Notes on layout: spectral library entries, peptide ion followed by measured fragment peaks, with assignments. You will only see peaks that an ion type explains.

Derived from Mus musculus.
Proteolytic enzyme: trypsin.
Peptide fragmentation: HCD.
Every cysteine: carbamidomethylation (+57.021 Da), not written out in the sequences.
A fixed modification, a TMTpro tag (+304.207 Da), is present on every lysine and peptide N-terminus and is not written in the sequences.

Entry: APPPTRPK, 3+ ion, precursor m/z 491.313
548.844/100 (y7++)|376.251/76 (b1)|548.373/34 (y2)|1096.679/33 (y7)|462.784/15 (b6++)|
999.627/12 (y6)|274.690/8 (y2++)|305.213/8 (whole tag)|348.256/7 (a1)|500.318/7 (y6++)|
473.305/7 (b2)|885.548/6 (y5-NH3)|540.330/5 (y7-NH3++)|902.576/4 (y5)|451.321/4 (y1)|
687.449/4 (y3-NH3)|788.496/3 (y4-NH3)|451.791/3 (y5++)
ID confidence: 0.99

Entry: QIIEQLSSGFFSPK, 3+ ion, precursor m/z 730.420
548.372/100 (y2)|916.542/57 (b5)|659.441/52 (b3)|635.404/44 (y3)|546.357/37 (b2)|
120.081/37 (immonium F)|788.483/35 (b4)|782.473/33 (y4)|451.320/21 (y1)|1029.626/21 (b6)|
433.273/17 (b1)|274.690/15 (y2++)|258.108/10 (internal EQ)|1260.713/10 (b9)|240.098/9 (internal EQ-H2O)|
1116.658/9 (b7)|986.562/9 (y6)|929.541/7 (y5)|1160.627/7 (y8)|1242.703/6 (b9-H2O)|
1073.595/6 (y7)|1407.781/4 (b10)|1185.679/4 (b8-H2O)|305.214/4 (whole tag)|617.394/4 (y3-H2O)|
235.108/4 (internal FS)|1098.647/4 (b7-H2O)|243.134/3 (internal IE)|764.462/3 (y4-H2O)|371.192/3 (internal IEQ)|
888.546/3 (a5)|518.362/3 (a2)|292.129/2 (internal SGF)|1203.688/2 (b8)|318.206/2 (y3++)|
898.532/2 (b5-H2O)|1379.786/2 (a10)
ID confidence: 0.99

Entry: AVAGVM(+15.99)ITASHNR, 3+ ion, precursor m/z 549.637
685.337/100 (y6)|603.378/100 (b4)|702.447/75 (b5)|798.421/59 (y7)|584.290/44 (y5)|
849.482/30 (b6)|528.305/29 (precursor-CH4SO+++)|513.253/27 (y4)|881.458/21 (y8-CH4SO)|475.320/20 (b2)|
546.357/19 (b3)|945.457/15 (y8)|343.172/11 (y6++)|473.232/11 (y8++)|233.132/10 (internal M(+15.99)I-CO)|
785.484/10 (b6-CH4SO)|376.251/10 (b1)|674.452/9 (a5)|426.221/8 (y3)|175.119/7 (y1)|
289.162/7 (y2)|441.233/6 (y8-CH4SO++)|399.714/5 (y7++)|292.649/4 (y5++)|261.127/4 (internal M(+15.99)I)|
667.326/4 (y6-H2O)|668.310/4 (y6-NH3)|304.132/4 (internal GVM(+15.99))|257.130/3 (y4++)|780.411/3 (y7-H2O)|
543.634/3 (precursor-H2O+++)|344.164/3 (internal M(+15.99)IT-H2O)|213.614/3 (y3++)|962.567/3 (b7)|781.395/2 (y7-NH3)|
1108.585/2 (y11-CH4SO)|215.139/2 (internal IT)|1037.549/2 (y10-CH4SO)|362.174/2 (internal M(+15.99)IT)|334.167/2 (y6-H2O++)|
197.128/2 (internal IT-H2O)|567.264/2 (y5-NH3)|247.111/2 (internal VM(+15.99))|496.226/2 (y4-NH3)|348.256/2 (a1)|
447.325/2 (a2)
ID confidence: 0.99